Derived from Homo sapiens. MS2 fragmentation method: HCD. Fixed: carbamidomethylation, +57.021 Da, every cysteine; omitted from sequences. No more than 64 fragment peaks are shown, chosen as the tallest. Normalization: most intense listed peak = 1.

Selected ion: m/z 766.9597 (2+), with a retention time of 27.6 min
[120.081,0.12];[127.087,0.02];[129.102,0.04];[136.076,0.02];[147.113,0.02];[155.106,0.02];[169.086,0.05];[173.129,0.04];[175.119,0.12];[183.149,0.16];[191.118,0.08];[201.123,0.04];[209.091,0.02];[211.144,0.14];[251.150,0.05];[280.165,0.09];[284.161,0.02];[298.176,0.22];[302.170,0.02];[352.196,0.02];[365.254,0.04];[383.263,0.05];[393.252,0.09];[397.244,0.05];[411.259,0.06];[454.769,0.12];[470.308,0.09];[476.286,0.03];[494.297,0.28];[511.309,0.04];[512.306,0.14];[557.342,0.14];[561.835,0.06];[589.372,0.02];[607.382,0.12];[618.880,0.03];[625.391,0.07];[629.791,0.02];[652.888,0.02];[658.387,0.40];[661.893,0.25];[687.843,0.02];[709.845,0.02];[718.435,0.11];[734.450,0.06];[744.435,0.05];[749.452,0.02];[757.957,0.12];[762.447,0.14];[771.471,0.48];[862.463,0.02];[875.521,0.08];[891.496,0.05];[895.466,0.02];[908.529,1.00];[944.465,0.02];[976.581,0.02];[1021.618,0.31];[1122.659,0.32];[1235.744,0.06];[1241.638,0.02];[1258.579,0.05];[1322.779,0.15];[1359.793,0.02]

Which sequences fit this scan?
#1 PLSLTIHLTSPVVR (prob. 0.99)

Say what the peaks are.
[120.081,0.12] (unassigned);[127.087,0.02] (unassigned);[129.102,0.04] (unassigned);[136.076,0.02] (unassigned);[147.113,0.02] (unassigned);[155.106,0.02] (unassigned);[169.086,0.05] (unassigned);[173.129,0.04] (int(LS-CO));[175.119,0.12] (y1);[183.149,0.16] (a2);[191.118,0.08] (unassigned);[201.123,0.04] (int(LS));[209.091,0.02] (unassigned);[211.144,0.14] (b2);[251.150,0.05] (int(IH));[280.165,0.09] (b3-H2O);[284.161,0.02] (int(SPV));[298.176,0.22] (b3);[302.170,0.02] (int(SLT));[352.196,0.02] (int(TIH));[365.254,0.04] (unassigned);[383.263,0.05] (a4);[393.252,0.09] (b4-H2O);[397.244,0.05] (unassigned);[411.259,0.06] (b4);[454.769,0.12] (y8²⁺);[470.308,0.09] (y4);[476.286,0.03] (unassigned);[494.297,0.28] (b5-H2O);[511.309,0.04] (y9²⁺);[512.306,0.14] (b5);[557.342,0.14] (y5);[561.835,0.06] (y10²⁺);[589.372,0.02] (unassigned);[607.382,0.12] (b6-H2O);[618.880,0.03] (unassigned);[625.391,0.07] (b6);[629.791,0.02] (unassigned);[652.888,0.02] (y12-H2O²⁺);[658.387,0.40] (y6);[661.893,0.25] (y12²⁺);[687.843,0.02] (unassigned);[709.845,0.02] (unassigned);[718.435,0.11] (y13²⁺);[734.450,0.06] (a7);[744.435,0.05] (b7-H2O);[749.452,0.02] (unassigned);[757.957,0.12] (prec-H2O²⁺);[762.447,0.14] (b7);[771.471,0.48] (y7);[862.463,0.02] (unassigned);[875.521,0.08] (unassigned);[891.496,0.05] (y8-NH3);[895.466,0.02] (unassigned);[908.529,1.00] (y8);[944.465,0.02] (unassigned);[976.581,0.02] (b9);[1021.618,0.31] (y9);[1122.659,0.32] (y10);[1235.744,0.06] (y11);[1241.638,0.02] (unassigned);[1258.579,0.05] (unassigned);[1322.779,0.15] (y12);[1359.793,0.02] (unassigned)

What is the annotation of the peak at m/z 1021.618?
It is y9 at m/z 1021.618: the last 9 residues (IHLTSPVVR), charge 1+.

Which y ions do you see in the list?
y1, y4, y5, y6, y7, y8, y9, y10, y11, y12 and y13.